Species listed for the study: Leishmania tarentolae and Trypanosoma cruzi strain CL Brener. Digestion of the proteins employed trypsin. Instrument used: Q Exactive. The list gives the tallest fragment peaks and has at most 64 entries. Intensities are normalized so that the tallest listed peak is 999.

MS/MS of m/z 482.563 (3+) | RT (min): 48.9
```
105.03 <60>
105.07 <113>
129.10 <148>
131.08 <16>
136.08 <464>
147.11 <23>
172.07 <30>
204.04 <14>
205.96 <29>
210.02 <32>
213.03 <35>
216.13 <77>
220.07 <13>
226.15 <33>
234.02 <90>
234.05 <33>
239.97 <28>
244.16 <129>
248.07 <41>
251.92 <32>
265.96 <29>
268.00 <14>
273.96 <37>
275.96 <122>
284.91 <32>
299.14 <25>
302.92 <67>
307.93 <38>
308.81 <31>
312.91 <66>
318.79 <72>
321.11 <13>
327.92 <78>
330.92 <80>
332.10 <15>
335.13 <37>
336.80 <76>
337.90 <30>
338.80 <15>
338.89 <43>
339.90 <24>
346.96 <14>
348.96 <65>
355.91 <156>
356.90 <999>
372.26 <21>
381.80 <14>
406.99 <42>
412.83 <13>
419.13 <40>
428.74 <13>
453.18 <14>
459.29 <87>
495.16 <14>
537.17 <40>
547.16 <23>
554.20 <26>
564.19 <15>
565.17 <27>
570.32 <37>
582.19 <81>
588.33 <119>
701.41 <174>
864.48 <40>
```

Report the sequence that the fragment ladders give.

The precursor m/z of 482.563 at charge 3+ translates to a neutral mass of 1444.667 Da.

y series read C-terminus first; origin at water plus a proton (19.018):
y1 147.11: +128.09 = K
y2 244.16: +97.05 = P
y3 372.26: +128.10 = K
y4 459.29: +87.03 = S
y5 588.33: +129.04 = E
y6 701.41: +113.08 = L/I
y7 864.48: +163.07 = Y
Subtract the last y ion from the whole peptide (MH+): 581.19 = a gap (residues unknown)

b ladder, read from the N-terminal end, beginning with a proton (1.007):
b2 248.07: +247.06 = a gap that could be C(+57.02) + S
b4 419.13: +171.06 = a gap that could be G + N
b5 582.19: +163.06 = Y

Putting the steps together: {247.06}{171.06}YYLESKPK. This is not a full sequence. L = Leu or Ile.

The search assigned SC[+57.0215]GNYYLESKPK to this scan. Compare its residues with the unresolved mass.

SC[+57.0215] accounts for the 247.06 gap (calc. 247.063).
GN accounts for the 171.06 gap (calc. 171.064).
Total: 1444.666 Da calculated, 1444.667 Da from the precursor.

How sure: 99%
Fragment annotation: 129.10: y1-18 | 136.08: imm(Y) | 147.11: y1 | 220.07: a2 | 226.15: y2-18 | 244.16: y2 | 248.07: b2 | 332.10: internal-C[+57.0215]GN | 335.13: internal-GNY | 372.26: y3 | 419.13: b4 | 459.29: y4 | 495.16: internal-C[+57.0215]GNY | 554.20: a5 | 564.19: b5-18 | 565.17: b5-17 | 570.32: y5-18 | 582.19: b5 | 588.33: y5 | 701.41: y6 | 864.48: y7